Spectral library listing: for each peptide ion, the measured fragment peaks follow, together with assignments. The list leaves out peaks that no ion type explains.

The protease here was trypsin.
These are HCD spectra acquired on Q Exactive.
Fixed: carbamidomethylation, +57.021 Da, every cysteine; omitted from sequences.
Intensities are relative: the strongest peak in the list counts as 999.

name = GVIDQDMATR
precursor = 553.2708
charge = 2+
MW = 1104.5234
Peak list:
mz[84.045] = 40 = imm. Q-NH3
mz[86.097] = 999 = imm. L/I
mz[129.103] = 512 = a(2)
mz[157.098] = 195 = b(2)
mz[175.120] = 91 = y(1)
mz[201.124] = 42 = int ID-CO
mz[229.119] = 130 = int ID
mz[270.182] = 81 = b(3)
mz[276.168] = 40 = y(2)
mz[347.205] = 85 = y(3)
mz[352.165] = 54 = y(6)-H2O++
mz[357.180] = 35 = int IDQ
mz[359.119] = 42 = int DQD
mz[478.246] = 148 = y(4)
mz[593.274] = 173 = y(5)
mz[721.331] = 236 = y(6)
mz[836.358] = 399 = y(7)
mz[949.442] = 83 = y(8)
ID confidence: very high

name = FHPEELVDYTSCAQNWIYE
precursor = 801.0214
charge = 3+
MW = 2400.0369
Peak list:
mz[227.104] = 66 = int PE
mz[249.161] = 88 = int IY-CO
mz[257.139] = 80 = a(2)
mz[265.118] = 75 = int YT
mz[277.156] = 68 = int IY
mz[279.098] = 57 = int DY
mz[285.135] = 391 = b(2)
mz[293.115] = 46 = y(2)-H2O
mz[311.125] = 999 = y(2)
mz[356.145] = 135 = int PEE
mz[447.167] = 79 = int SCAQ
mz[469.229] = 135 = int PEEL
mz[568.299] = 149 = int PEELV
mz[640.278] = 112 = b(5)
mz[683.327] = 189 = int PEELVD
mz[753.360] = 252 = b(6)
mz[852.428] = 215 = b(7)
mz[896.391] = 101 = b(15)++
mz[967.450] = 452 = b(8)
mz[989.430] = 94 = b(16)++
mz[1130.519] = 231 = b(9)
ID confidence: very high

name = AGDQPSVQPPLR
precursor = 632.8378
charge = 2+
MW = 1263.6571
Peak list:
mz[101.072] = 119 = a(2)
mz[129.066] = 84 = b(2)
mz[175.120] = 116 = y(1)
mz[185.091] = 56 = int PS
mz[244.093] = 410 = b(3)
mz[301.117] = 75 = int GDQ
mz[344.160] = 48 = a(4)
mz[372.154] = 145 = b(4)
mz[385.261] = 44 = y(3)
mz[447.265] = 109 = y(8)++
mz[465.286] = 69 = y(4)-NH3
mz[482.309] = 508 = y(4)
mz[502.292] = 52 = y(9)-H2O++
mz[610.365] = 158 = y(5)
mz[709.439] = 106 = y(6)
mz[796.470] = 125 = y(7)
mz[893.522] = 999 = y(8)
ID confidence: very high

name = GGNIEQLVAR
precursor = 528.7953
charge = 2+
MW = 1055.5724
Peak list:
mz[86.098] = 938 = imm. L/I
mz[87.056] = 786 = a(2)
mz[101.072] = 248 = imm. Q
mz[115.051] = 255 = b(2)
mz[175.120] = 329 = y(1)
mz[229.094] = 832 = b(3)
mz[246.157] = 450 = y(2)
mz[345.227] = 265 = y(3)
mz[458.311] = 440 = y(4)
mz[586.364] = 595 = y(5)
mz[715.412] = 999 = y(6)
ID confidence: very high

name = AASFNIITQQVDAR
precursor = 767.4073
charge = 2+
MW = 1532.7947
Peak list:
mz[115.087] = 77 = a(2)
mz[120.081] = 187 = imm. F
mz[143.082] = 78 = b(2)
mz[175.119] = 115 = y(1)
mz[207.113] = 80 = int SF-CO
mz[212.104] = 73 = b(3)-H2O
mz[230.114] = 137 = b(3)
mz[235.108] = 78 = int SF
mz[246.157] = 330 = y(2)
mz[262.120] = 89 = int FN
mz[375.204] = 66 = int FNI
mz[474.198] = 70 = b(5)-NH3
mz[588.312] = 105 = y(5)
mz[604.313] = 94 = b(6)
mz[716.369] = 78 = y(6)
mz[817.421] = 656 = y(7)
mz[930.504] = 999 = y(8)
mz[1043.581] = 225 = y(9)
mz[1157.629] = 180 = y(10)
ID confidence: very high